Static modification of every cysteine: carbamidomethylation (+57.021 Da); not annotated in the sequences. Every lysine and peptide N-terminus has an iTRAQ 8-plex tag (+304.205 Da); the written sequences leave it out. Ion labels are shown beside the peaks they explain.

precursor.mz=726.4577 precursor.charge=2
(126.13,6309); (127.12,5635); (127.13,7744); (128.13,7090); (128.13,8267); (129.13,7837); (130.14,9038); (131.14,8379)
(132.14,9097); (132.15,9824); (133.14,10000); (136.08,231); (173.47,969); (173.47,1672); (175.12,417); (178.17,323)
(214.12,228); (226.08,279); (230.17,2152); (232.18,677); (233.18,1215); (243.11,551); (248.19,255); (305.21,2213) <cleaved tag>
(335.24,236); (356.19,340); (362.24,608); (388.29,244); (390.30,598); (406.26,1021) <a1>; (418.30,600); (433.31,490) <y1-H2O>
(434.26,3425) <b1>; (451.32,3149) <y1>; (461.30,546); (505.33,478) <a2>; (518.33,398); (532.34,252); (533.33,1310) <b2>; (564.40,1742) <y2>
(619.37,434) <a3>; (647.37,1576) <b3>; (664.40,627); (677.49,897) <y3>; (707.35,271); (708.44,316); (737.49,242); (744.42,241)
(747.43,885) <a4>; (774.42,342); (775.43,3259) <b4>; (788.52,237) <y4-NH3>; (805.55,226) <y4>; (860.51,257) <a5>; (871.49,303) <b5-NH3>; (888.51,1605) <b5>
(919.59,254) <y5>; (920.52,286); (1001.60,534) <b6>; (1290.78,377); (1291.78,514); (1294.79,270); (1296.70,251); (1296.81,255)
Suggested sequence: EVNQLLK (very high, 99%)
Theoretical neutral mass: 1450.8969 Da | Error: +2.7 ppm | Share of listed intensity explained: 19% | Backbone bonds with an ion: 6 of 6 | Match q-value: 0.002 | Observed mass: 1450.901 Da

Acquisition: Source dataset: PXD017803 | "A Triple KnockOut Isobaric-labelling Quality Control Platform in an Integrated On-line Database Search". Sample species: Saccharomyces cerevisiae. Proteolytic enzyme: trypsin. The peptide ions were fragmented by HCD.